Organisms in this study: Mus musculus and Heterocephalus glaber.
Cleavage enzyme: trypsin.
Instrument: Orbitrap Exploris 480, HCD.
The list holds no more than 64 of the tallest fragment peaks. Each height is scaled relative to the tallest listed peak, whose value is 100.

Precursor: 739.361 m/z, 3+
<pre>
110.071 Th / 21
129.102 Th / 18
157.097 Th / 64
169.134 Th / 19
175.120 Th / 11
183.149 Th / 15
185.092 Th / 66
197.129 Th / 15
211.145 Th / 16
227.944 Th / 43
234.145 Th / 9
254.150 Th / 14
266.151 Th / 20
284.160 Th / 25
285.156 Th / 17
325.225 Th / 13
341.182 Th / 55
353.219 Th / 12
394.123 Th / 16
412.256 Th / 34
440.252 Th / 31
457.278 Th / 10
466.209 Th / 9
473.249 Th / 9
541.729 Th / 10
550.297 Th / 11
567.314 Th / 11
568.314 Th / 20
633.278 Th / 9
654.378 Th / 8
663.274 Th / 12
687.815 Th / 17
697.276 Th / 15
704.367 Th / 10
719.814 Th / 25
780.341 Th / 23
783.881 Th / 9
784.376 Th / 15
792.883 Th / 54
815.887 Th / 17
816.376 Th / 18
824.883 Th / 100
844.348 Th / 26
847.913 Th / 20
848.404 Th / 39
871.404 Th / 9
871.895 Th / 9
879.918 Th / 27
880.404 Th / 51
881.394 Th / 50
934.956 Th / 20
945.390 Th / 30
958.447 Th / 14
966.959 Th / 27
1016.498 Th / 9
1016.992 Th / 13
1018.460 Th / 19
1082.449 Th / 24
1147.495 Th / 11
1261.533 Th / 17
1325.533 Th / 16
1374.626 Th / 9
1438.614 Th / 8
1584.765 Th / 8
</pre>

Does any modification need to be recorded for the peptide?
Yes, this peptide carries carbamidomethylation on C15 and oxidation on M18.

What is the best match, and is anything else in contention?
SPVGVQPILNEHTFC[Carbamidomethyl]AGM[Oxidation]SR, 99%

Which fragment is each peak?
* 824.883 = y14++
* 185.092 = b2
* 157.097 = a2
* 341.182 = b4
* 792.883 = y14-CH4SO++
* 880.404 = y15-NH3++
* 881.394 = y8-CH4SO
* 412.256 = a5
* 440.252 = b5
* 945.390 = y8
* 966.959 = y17++
* 844.348 = y7
* 284.160 = b3
* 719.814 = y12++
* 1082.449 = y9
* 780.341 = y7-CH4SO
* 110.071 = H immonium
* 266.151 = b3-H2O
* 934.956 = y17-CH4SO++
* 568.314 = b6
* 169.134 = int PV-CO
* 1018.460 = y9-CH4SO
* 816.376 = y14-NH3++
* 1261.533 = y11-CH4SO
* 687.815 = y12-CH4SO++
* 285.156 = int GVQ
* 1325.533 = y11
* 211.145 = int PI
* 197.129 = int PV
* 697.276 = y6
* 183.149 = int PI-CO
* 254.150 = int PVG
* 958.447 = y17-NH3++
* 1016.992 = y18++ 13C
* 663.274 = y11++
* 353.219 = int PVGV
* 567.314 = int PILNE
* 550.297 = b6-H2O
* 175.120 = y1
* 1147.495 = y10-CH4SO
* 541.729 = y9++
* 1374.626 = y12-CH4SO
* 1016.498 = y18++
* 633.278 = y6-CH4SO
* 466.209 = y4
* 473.249 = y5-CH4SO
* 1584.765 = y14-CH4SO
* 1438.614 = y12